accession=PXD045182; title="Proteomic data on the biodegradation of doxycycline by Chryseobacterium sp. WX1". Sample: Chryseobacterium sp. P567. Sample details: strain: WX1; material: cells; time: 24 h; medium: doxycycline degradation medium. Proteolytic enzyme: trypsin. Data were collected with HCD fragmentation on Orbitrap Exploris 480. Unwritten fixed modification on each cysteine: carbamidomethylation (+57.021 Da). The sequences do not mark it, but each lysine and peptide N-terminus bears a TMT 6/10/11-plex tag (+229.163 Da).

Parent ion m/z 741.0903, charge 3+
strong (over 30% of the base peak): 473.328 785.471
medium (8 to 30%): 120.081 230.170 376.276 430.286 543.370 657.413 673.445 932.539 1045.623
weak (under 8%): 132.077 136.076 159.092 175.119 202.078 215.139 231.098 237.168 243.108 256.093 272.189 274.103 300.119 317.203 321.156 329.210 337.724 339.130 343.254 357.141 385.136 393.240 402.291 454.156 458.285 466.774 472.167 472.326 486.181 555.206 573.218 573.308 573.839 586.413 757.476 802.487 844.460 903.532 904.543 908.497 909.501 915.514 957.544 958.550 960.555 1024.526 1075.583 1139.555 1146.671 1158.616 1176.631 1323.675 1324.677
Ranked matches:
1. SLINQFLTN[+0.9840]GTESIPK (confident)
Mods: deamidation on N9; Theoretical neutral mass: 2220.2407 Da; Error: +3.7 ppm; Bond coverage: 15 of 15; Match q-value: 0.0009; Precursor neutral mass: 2220.249 Da
Peak identities: 120.081 is F immonium, 215.139 is internal LT, 230.170 is cleaved tag, 231.098 is internal TE, 237.168 is y2^2+, 243.108 is internal NQ, 256.093 is internal TN[+0.9840]G-H2O, 274.103 is internal TN[+0.9840]G, 317.203 is b1, 376.276 is y1, 402.291 is a2, 430.286 is b2, 473.328 is y2, 543.370 is b3, 586.413 is y3, 657.413 is b4, 673.445 is y4, 757.476 is a5, 785.471 is b5, 802.487 is y5, 903.532 is y6, 904.543 is a6, 915.514 is b6-NH3, 932.539 is b6, 960.555 is y7, 1045.623 is b7, 1075.583 is y8, 1146.671 is b8, 1158.616 is y9-H2O, 1176.631 is y9